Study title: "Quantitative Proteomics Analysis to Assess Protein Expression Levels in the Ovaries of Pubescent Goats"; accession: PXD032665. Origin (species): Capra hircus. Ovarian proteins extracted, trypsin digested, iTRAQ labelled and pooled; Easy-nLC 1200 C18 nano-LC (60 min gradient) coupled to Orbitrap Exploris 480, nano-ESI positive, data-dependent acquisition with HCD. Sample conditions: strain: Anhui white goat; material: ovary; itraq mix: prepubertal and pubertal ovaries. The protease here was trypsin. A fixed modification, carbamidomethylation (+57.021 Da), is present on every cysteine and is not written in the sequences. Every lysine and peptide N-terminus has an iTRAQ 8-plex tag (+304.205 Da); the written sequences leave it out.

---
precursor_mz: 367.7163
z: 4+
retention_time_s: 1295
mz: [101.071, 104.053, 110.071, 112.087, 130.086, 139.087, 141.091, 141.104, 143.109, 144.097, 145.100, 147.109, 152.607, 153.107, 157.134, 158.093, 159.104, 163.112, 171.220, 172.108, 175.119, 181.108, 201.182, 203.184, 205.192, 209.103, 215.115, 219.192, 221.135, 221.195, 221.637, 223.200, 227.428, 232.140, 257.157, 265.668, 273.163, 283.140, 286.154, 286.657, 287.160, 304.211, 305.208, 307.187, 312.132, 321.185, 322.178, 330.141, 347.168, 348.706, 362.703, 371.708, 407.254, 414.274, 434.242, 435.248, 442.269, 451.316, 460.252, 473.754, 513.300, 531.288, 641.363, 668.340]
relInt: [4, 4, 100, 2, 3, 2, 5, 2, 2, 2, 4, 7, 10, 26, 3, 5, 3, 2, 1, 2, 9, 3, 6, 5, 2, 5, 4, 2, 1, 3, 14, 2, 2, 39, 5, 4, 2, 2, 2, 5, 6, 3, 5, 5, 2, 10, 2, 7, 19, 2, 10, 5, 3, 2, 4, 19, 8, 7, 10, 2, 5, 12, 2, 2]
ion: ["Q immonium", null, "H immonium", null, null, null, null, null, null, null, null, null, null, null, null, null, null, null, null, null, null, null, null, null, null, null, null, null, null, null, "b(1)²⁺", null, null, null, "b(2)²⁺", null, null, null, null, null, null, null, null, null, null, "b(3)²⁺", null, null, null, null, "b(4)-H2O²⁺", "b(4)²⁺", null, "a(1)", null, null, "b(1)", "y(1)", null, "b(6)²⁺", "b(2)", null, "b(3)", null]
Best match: HAQTFGAK
Est. probability: 0.95
Monoisotopic mass: 1466.8455 Da; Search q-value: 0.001; Residues the ladder does not order: F5-G6